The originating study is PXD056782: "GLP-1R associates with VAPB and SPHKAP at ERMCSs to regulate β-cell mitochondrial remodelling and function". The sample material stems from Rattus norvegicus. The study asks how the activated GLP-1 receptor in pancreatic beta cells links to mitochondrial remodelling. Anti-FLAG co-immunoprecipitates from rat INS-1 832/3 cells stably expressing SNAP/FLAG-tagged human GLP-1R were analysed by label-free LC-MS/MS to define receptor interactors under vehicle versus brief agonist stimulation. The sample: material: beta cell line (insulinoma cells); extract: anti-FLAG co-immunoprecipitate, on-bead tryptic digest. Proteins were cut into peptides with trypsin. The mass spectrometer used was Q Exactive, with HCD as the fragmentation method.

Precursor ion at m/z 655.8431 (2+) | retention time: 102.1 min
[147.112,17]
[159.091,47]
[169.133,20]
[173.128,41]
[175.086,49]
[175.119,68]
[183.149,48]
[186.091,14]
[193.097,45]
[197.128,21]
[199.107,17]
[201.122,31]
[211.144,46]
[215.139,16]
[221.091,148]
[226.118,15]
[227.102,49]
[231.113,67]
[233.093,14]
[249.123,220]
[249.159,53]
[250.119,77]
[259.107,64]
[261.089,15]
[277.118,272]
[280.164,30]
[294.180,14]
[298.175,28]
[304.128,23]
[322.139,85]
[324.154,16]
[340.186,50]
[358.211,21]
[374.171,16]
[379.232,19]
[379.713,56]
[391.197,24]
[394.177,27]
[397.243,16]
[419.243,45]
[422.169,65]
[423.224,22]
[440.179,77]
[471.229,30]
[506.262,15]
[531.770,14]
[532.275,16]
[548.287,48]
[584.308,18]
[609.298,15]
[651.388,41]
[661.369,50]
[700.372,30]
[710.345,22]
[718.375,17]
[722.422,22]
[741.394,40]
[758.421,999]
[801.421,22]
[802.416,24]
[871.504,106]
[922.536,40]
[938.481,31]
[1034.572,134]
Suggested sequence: EFYIPLEMLR
Probability correct: 99%
Chemical formula: C62H95N13O16S
Precursor error: -1.8 ppm
Explained intensity: 65%
Bonds covered: 7 of 9
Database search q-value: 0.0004
Observed mass: 1309.672 Da
Stretches of unproven order: E1-F2, M8-L9
Peak labels: 758.421 y6; 277.118 b2; 249.123 a2; 1034.572 y8; 871.504 y7; 440.179 b3; 175.119 y1; 422.169 b3-H2O; 259.107 b2-H2O; 379.713 y6 2+; 661.369 y5; 340.186 internal-PLE; 183.149 internal-IP-CO; 548.287 y4; 211.144 internal-IP; 419.243 y3; 741.394 y6-NH3; 471.229 internal-PLEM; 584.308 internal-PLEML; 374.171 internal-LEM; 261.089 internal-EM; 233.093 internal-EM-CO